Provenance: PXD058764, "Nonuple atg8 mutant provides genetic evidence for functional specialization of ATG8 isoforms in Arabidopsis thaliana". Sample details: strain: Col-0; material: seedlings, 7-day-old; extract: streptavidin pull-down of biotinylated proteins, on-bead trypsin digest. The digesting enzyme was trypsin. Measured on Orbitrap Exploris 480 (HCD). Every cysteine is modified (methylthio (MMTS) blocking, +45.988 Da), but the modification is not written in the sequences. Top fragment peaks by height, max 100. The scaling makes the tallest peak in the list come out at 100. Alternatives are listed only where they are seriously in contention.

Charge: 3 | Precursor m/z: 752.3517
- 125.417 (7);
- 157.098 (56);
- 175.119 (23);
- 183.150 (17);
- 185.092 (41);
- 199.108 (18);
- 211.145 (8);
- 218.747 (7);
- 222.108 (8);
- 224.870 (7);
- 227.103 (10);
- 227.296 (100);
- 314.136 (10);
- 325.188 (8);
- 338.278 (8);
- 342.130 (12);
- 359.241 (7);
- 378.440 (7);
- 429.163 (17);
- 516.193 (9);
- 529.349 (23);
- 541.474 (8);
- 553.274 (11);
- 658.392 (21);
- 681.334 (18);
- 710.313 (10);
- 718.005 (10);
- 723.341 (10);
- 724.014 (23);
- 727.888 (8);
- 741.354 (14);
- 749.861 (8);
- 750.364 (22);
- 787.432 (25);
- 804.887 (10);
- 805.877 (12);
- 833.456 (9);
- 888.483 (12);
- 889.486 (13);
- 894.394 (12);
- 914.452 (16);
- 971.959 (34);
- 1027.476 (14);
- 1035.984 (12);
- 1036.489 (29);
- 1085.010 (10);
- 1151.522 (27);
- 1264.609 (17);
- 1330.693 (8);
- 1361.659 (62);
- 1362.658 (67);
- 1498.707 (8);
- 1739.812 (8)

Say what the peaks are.
175.119 (y1), 359.241 (y3), 529.349 (y5), 658.392 (y6), 787.432 (y7), 888.483 (y8), 1151.522 (y10), 1264.609 (y11), 1361.659 (y12), 681.334 (y12 2+), 1498.707 (y13), 749.861 (y13 2+), 1035.984 (y18 2+), 723.341 (y19 3+), 185.092 (b2), 314.136 (b3), 429.163 (b4), 516.193 (b5), 894.394 (b8), 741.354 (y13-NH3 2+), 804.887 (y14-H2O 2+), 1027.476 (y18-NH3 2+), 157.098 (a2), 183.150 (int. PL-CO), 199.108 (int. PE-CO), 211.145 (int. PL), 227.103 (int. PE), 325.188 (int. PLN), 342.130 (int. PED), 889.486 (y8 iso1), 1362.658 (y12 iso1)

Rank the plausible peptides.
SPEDSIQHPLNCTEEGLAIR
Probability correct: 0.99